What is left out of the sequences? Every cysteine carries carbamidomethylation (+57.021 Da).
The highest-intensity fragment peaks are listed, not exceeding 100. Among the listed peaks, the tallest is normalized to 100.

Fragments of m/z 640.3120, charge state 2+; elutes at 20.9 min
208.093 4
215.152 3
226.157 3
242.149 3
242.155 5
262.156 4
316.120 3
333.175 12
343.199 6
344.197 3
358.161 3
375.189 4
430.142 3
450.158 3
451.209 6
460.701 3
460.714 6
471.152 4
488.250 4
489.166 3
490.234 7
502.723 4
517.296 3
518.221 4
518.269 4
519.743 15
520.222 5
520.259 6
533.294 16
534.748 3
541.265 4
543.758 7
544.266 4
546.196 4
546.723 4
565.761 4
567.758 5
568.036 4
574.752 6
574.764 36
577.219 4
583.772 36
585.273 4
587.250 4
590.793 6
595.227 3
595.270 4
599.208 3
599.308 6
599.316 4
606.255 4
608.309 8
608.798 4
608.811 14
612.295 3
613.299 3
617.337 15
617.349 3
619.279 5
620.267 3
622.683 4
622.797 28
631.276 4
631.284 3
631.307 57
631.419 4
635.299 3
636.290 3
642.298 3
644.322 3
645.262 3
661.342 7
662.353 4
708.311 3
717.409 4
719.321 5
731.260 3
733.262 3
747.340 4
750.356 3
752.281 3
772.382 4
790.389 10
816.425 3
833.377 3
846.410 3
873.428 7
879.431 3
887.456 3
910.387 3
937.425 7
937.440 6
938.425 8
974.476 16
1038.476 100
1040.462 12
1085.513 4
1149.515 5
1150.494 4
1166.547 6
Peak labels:
* 333.18 = y3 +GEK
* 533.29 = y5 +SL
* 661.34 = y6 +Q
* 790.39 = y7 +E
* 937.43 = y8 +M[Oxidation]
* 1038.48 = y9 +T
* 519.74 = y9(2+)
* 1166.55 = y10 +Q
* 583.77 = y10(2+)
* 242.15 = b2 +IQ
* 343.20 = b3 +T
* 490.23 = b4 +M[Oxidation]
* 619.28 = b5 +E
* 747.34 = b6 +Q
* 644.32 = y6-NH3
* 772.38 = y7-H2O
* 873.43 = y8-CH4SO
* 460.70 = y8-NH3(2+)
* 974.48 = y9-CH4SO
* 1149.52 = y10-NH3
* 574.76 = y10-H2O(2+)
* 631.31 = precursor-H2O(2+)
* 938.43 = y8+i
Proposed sequence: IQTM[Oxidation]EQSLGEK (99%)
PTMs: oxidation on M4
Error: -2.4 ppm
Intensity explained: 51%
Backbone bonds with an ion: 7 of 10
Protein's organism: Candidatus Lokiarchaeum
Neutral mass: 1278.609 Da

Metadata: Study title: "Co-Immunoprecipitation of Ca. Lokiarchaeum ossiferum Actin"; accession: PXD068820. The sample under study is from Candidatus Lokiarchaeum ossiferum. Mild formaldehyde crosslinking, detergent lysis, anti-Lokiactin or IgG magnetic-bead IP; on-bead LysC/trypsin digestion, C18 StageTips; nanoLC (Aurora C18, 60 min gradient) on timsTOF HT in DDA-PASEF mode; FragPipe label-free quantification. Recorded for this sample: material: formaldehyde-crosslinked cell lysate; treatment: anti-Lokiactin antibody pull-down; extract: immunoprecipitation, on-bead digest. Cleavage enzyme: trypsin. The mass spectrometer was timsTOF HT.